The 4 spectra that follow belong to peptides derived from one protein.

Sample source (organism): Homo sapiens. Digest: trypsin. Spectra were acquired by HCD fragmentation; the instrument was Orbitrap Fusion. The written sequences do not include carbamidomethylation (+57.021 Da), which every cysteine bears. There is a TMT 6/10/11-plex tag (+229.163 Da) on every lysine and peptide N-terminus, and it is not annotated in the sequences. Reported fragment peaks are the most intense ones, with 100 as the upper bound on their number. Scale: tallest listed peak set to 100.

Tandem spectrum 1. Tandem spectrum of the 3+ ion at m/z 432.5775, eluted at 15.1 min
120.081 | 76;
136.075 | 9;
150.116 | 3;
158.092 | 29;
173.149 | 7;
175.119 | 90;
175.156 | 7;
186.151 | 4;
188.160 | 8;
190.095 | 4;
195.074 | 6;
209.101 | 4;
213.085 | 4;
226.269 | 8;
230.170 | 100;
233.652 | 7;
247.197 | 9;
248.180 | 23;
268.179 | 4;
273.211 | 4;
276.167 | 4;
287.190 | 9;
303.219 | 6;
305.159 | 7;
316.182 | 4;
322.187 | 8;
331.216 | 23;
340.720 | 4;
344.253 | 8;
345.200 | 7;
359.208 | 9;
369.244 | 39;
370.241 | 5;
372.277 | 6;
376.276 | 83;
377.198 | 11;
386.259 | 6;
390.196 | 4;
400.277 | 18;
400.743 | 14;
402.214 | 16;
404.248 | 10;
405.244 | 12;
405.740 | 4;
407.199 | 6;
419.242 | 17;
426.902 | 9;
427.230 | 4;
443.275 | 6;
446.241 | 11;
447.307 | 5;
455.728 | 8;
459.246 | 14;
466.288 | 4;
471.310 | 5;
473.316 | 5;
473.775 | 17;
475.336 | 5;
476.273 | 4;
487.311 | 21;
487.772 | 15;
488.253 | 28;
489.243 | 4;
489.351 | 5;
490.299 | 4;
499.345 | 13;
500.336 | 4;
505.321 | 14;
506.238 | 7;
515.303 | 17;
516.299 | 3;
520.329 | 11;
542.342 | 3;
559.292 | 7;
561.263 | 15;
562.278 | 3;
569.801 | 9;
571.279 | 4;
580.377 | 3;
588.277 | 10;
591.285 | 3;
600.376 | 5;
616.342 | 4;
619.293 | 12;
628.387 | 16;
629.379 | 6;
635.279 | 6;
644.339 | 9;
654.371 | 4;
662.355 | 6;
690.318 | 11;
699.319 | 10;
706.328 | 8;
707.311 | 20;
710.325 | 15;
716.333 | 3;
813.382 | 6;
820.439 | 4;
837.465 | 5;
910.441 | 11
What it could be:
1. RPPQEHFR (0.99)
Interpreted peaks:
intact tag: 230.170
y1: 175.119
Imm-F: 120.081
y1-NH3: 158.092
b5++: 419.242
b6++: 487.772
y3: 459.246
y7: 910.441
y5-NH3: 699.319
p-NH3+++: 426.902
y2: 322.187
y7++: 455.728
b2-NH3++: 233.652
y2-NH3: 305.159
y6++: 407.199
b3: 580.377

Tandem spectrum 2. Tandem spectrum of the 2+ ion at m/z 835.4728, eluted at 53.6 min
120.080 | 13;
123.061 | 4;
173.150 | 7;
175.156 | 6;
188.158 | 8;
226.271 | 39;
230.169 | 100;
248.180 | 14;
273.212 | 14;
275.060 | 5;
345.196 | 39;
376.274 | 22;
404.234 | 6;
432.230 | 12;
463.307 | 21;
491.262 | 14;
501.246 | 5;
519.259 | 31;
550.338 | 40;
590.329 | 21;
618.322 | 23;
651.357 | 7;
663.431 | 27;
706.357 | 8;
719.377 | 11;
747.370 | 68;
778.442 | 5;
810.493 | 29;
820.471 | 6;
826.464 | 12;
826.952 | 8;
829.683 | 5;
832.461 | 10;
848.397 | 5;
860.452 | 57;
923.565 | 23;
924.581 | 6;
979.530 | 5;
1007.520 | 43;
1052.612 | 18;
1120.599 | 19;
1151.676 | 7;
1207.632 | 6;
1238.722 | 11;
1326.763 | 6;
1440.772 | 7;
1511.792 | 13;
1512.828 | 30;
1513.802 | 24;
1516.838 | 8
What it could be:
1. DSSVELFLSSK (0.99)
Interpreted peaks:
intact tag: 230.169
b5: 747.370
b6: 860.452
b7: 1007.520
y3: 550.338
b1: 345.196
b3: 519.259
y5: 810.493
y4: 663.431
y6: 923.565
b4: 618.322
y1: 376.274
a4: 590.329
y2: 463.307
b8: 1120.599
y7: 1052.612
a3: 491.262
Imm-F: 120.080
b2: 432.230
p-H2O++: 826.464
y9: 1238.722
a5: 719.377
a6: 832.461
p-NH3++: 826.952
y8: 1151.676
b9: 1207.632
a2: 404.234
b3-H2O: 501.246
a7: 979.530

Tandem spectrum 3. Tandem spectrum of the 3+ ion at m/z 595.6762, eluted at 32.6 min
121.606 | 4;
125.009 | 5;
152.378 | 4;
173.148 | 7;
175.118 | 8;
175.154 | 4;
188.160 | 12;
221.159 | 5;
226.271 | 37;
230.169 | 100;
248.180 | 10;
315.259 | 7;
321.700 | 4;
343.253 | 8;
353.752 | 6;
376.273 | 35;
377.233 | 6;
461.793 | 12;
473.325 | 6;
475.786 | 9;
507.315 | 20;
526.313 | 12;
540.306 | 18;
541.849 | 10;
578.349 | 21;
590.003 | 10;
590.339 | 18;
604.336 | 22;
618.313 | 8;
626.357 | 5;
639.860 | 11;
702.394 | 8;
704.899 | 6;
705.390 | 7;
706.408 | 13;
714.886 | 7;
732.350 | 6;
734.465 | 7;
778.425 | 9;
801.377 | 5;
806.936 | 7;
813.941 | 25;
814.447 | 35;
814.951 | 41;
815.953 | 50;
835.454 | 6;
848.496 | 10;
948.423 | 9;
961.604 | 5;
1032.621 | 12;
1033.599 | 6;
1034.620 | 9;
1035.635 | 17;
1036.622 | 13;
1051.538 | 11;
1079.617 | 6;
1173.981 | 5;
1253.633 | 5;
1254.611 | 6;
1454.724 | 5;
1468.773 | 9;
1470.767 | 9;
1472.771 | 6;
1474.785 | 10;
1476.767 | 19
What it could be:
1. FKSEEQAMK (0.99)
Interpreted peaks:
intact tag: 230.169
y1: 376.273
b6++: 604.336
y3: 578.349
y2: 507.315
b5++: 540.306
p-NH3+++ 13C: 590.339
y4: 706.408
y7: 1051.538
b7++: 639.860
p-NH3+++: 590.003
b4++: 475.786
b8++: 705.390
y8++: 704.899
b1: 377.233
y5: 835.454
b5: 1079.617

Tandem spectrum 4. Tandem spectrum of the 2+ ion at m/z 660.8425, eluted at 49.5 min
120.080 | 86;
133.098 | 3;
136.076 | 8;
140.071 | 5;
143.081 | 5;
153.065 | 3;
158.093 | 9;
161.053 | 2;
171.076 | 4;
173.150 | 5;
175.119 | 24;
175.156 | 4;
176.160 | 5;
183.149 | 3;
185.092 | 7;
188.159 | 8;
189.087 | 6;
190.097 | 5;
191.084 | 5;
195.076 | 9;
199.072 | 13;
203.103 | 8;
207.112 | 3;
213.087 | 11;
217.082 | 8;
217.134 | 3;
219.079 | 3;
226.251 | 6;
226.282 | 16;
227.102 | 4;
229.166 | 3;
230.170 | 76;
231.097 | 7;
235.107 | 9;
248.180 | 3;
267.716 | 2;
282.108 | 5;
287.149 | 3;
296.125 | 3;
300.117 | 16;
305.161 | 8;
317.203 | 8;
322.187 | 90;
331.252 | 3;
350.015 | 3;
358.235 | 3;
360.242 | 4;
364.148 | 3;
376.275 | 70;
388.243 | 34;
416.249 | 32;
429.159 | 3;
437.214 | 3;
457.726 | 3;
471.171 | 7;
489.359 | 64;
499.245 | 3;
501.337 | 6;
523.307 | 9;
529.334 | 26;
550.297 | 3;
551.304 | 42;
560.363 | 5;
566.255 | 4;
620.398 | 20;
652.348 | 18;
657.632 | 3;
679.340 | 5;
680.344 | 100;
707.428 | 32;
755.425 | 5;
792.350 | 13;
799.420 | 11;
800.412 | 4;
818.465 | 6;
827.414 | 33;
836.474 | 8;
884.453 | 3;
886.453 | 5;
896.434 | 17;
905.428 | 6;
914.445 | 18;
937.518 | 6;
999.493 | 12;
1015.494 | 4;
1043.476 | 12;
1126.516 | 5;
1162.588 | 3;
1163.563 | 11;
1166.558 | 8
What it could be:
1. WLPEEDFR (0.99)
Interpreted peaks:
y2: 322.187
Imm-F: 120.080
intact tag: 230.170
b1: 416.249
b2: 529.334
y1: 175.119
y6: 792.350
b6: 999.493
y1-NH3: 158.093
y2-NH3: 305.161
int(PEED): 471.171
a2: 501.337
y7: 905.428
b4: 755.425
y4: 566.255
y3: 437.214

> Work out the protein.
RNA-binding protein 12B (RBM12B, Q8IXT5).

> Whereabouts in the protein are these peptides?
DSSVELFLSSK (66-76), FKSEEQAMK (448-456), WLPEEDFR (661-668), RPPQEHFR (725-732).

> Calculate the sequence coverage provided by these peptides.
Of the 1001 residues in the protein, the peptides cover 36, or 4%.